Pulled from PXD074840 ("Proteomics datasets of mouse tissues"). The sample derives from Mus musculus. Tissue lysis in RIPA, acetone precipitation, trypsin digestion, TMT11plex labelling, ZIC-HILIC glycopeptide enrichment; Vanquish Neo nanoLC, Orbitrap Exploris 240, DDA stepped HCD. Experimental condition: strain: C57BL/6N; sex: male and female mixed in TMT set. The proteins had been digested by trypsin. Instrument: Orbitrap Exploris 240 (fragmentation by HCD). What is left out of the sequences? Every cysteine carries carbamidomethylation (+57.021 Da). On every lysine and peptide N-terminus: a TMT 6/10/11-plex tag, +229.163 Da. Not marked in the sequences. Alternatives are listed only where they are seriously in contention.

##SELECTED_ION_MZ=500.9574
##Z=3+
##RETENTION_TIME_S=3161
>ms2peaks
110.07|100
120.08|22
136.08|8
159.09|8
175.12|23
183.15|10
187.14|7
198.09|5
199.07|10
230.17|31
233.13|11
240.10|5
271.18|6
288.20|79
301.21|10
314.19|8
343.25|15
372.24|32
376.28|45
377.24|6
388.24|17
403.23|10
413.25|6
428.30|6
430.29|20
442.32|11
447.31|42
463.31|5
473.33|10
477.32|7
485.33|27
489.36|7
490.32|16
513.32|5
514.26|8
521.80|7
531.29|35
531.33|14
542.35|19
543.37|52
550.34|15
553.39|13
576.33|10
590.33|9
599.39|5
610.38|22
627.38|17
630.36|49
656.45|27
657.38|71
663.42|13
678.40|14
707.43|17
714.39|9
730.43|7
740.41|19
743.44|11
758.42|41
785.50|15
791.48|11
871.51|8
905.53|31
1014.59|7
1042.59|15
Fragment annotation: 175.12 is y1; 230.17 is cleaved tag; 271.18 is y2-NH3; 288.20 is y2; 301.21 is b1; 372.24 is b2; 403.23 is y3; 485.33 is b3; 514.26 is y4-NH3; 531.29 is y4; 542.35 is b4; 630.36 is y5; 657.38 is b5; 730.43 is a6; 740.41 is b6-H2O; 743.44 is y6; 758.42 is b6; 871.51 is b7
Candidate peptides:
1. AAIGDTLVQDIR 0.99
Modified residues: only the fixed ones | Formula: C62[13C]4H114N17[15N]O21 | Precursor error: -0.4 ppm | Matched intensity: 40% | Cleavages seen: 11 of 11 | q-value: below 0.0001 | Order not fixed by the main ion series: none